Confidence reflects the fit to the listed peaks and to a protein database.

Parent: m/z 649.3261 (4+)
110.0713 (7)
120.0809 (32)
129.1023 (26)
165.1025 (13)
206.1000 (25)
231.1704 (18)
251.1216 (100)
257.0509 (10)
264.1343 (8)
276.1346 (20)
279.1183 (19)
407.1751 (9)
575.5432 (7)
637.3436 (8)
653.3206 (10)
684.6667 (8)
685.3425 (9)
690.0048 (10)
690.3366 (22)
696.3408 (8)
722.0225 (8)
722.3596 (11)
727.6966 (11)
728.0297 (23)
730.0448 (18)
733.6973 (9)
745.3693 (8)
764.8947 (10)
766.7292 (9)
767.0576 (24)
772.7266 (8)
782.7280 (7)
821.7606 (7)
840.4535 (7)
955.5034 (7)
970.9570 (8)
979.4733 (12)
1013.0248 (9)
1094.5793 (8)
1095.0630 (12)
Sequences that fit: {"MFQYDSTHGKFHGTVKAENGKLV": 0.90}
Modifications: none; Mass error: +0.2 ppm; Explained intensity: 46%; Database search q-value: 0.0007; From protein: Glyceraldehyde-3-phosphate dehydrogenase (GAPDH, P04406); Position in protein: 46-68
Identified fragments:
ion	m/z
immonium H	110.0713
immonium F	120.0809
y2	231.1704
a2	251.1216
int FQ	276.1346
b2	279.1183
b3	407.1751
y18(3+)	637.3436
y20(3+)	730.0448
y21(3+)	772.7266
y22(3+)	821.7606
y18(2+)	955.5034
y19(2+)	1013.0248
y20(2+)	1094.5793

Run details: The study covers Escherichia coli and Homo sapiens. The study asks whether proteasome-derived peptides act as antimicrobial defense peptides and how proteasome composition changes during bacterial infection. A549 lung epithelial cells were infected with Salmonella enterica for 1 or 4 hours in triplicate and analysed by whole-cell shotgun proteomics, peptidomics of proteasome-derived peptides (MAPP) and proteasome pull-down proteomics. Proteolytic digestion was not part of the sample preparation. Mass spectrometer Orbitrap Exploris 480, fragmentation HCD.